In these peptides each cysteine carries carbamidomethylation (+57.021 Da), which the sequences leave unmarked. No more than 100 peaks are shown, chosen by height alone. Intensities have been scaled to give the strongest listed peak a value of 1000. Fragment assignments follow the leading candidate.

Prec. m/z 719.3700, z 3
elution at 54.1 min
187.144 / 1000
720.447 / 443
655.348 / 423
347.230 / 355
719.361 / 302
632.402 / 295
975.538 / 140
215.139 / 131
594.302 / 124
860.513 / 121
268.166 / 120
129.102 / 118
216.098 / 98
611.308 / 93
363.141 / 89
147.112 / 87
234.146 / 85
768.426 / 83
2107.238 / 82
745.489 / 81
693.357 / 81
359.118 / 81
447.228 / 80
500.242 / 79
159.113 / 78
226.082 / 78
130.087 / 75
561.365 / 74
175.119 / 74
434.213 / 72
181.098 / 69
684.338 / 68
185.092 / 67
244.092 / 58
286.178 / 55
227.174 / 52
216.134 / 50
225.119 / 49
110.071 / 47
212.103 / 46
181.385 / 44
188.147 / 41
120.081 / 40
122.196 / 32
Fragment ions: 147.112 -> y1, 234.146 -> y2, 347.230 -> y3, 561.365 -> y5, 632.402 -> y6, 745.489 -> y7, 860.513 -> y8, 975.538 -> y9, 215.139 -> b2, 594.302 -> b5, 693.357 -> b6, 129.102 -> y1-H2O, 130.087 -> y1-NH3, 216.134 -> y2-H2O, 187.144 -> a2, 216.098 -> internal NT, 227.174 -> internal IL, 244.092 -> internal QD, 268.166 -> internal IAT-H2O, 286.178 -> internal IAT, 359.118 -> internal QDD, 110.071 -> immonium H, 188.147 -> a2 M+1
ID: TIQNHVGNTSQDDIATILSK at M+1
ID confidence: 65%
Runners-up: TIQNHVGN[Deamidated]TSQDDIATILSK, probability 15%; TIQNHVGNTSQ[Deamidated]DDIATILSK, probability 5%
Species: Homo sapiens

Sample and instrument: Species: Homo sapiens. The experiment used HCD for fragmentation.